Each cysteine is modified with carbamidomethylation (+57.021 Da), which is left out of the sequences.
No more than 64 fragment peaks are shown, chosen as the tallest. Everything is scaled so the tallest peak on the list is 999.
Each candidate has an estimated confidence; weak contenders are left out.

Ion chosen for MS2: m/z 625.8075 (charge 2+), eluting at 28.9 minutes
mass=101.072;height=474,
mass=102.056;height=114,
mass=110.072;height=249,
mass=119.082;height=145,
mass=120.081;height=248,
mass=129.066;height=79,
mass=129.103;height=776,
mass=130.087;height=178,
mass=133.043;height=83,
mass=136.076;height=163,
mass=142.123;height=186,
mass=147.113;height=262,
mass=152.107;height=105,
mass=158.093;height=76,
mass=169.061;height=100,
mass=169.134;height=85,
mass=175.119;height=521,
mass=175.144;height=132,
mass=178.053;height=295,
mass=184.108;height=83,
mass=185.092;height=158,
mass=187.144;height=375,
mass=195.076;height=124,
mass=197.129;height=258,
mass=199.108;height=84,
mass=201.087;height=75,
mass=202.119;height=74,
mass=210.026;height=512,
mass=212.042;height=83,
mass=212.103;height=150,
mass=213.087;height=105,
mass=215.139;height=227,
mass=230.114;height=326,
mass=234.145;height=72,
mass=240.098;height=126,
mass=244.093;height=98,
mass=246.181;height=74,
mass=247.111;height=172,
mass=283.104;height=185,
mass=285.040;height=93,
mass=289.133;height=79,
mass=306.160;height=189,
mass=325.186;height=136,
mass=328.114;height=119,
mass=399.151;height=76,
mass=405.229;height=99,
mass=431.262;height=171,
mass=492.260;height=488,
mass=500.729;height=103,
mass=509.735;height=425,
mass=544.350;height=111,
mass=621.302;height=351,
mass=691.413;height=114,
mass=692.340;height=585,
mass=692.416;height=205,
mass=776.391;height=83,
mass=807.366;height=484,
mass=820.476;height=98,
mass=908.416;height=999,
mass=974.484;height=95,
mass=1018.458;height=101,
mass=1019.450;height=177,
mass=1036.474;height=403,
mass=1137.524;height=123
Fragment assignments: 175.12 is y1, 306.16 is y2, 405.23 is y3, 492.26 is y4, 621.30 is y5, 692.34 is y6, 807.37 is y7, 908.42 is y8, 1036.47 is y9, 1137.52 is y10, 215.14 is b2, 158.09 is y1-NH3, 289.13 is y2-NH3, 1018.46 is y9-H2O, 1019.45 is y9-NH3, 509.74 is y9-H2O(2+), 197.13 is b2-H2O, 325.19 is b3-H2O, 187.14 is a2, 201.09 is int. AE, 202.12 is int. TQ-CO, 212.10 is int. TQ-H2O, 230.11 is int. TQ, 101.07 is immonium Q, 102.06 is immonium E
Candidates:
1. LTQTDAESVMR | 0.99
Chemical formula: C50H87N15O20S
Monoisotopic mass: 1249.5973 Da
Precursor error: +2.6 ppm
Intensity explained: 54%
Cleavages seen: 10 of 10
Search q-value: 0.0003
Neutral mass: 1249.600 Da
Order taken from the database: none

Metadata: The sample derives from Macrostomum lignano. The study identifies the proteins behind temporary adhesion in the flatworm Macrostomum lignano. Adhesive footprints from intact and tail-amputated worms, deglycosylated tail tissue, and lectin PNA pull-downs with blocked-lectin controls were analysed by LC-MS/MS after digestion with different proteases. The sample: strain: DV1; material: tail tissue; extract: deglycosylated. The digestion used trypsin. Instrument: Q Exactive (fragmentation by HCD).